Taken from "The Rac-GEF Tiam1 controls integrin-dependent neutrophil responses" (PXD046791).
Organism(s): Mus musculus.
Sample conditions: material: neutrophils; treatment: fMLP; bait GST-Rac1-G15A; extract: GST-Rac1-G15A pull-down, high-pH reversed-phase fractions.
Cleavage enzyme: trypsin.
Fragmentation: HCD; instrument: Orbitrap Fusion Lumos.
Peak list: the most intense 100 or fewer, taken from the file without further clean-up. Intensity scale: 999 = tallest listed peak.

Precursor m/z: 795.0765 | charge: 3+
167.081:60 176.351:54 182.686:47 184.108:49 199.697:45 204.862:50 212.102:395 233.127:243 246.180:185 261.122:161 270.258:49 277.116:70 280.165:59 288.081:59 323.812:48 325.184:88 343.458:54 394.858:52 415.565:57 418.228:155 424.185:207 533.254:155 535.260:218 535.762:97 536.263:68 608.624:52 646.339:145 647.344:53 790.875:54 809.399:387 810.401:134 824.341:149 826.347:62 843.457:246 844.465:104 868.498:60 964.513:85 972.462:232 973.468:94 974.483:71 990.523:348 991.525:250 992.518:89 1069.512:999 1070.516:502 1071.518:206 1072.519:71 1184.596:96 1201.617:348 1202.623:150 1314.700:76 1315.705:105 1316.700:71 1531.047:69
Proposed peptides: {"[Delta:H(2)C(2)]-KFELGLEFPNLPYYIDGDVK": "60%", "another sequence or form": "40%"}
Precursor neutral mass: 2382.208 Da
Assignments: y2 (246.18), y4 (418.23), y5 (533.25), y6 (646.34), y7 (809.40), y8 (972.46), y9 (1069.51), y9++ (535.26), b7 (843.46), b8 (990.52), b10 (1201.62), b11 (1314.70), b10-NH3 (1184.60), b16-H2O++ (974.48), int PN-CO (184.11), int PN (212.10), int PY-CO (233.13), int PY (261.12), int FE (277.12), int DGD (288.08), int PNL (325.18), int PYY (424.19), y9++ iso1 (535.76), y9++ iso2 (536.26), y6 iso1 (647.34), y7 iso1 (810.40), b7 iso1 (844.47), y8 iso1 (973.47), b8 iso1 (991.53), y9 iso1 (1070.52), y9 iso2 (1071.52), y9 iso3 (1072.52), b10 iso1 (1202.62), b11 iso1 (1315.71), b11 iso2 (1316.70)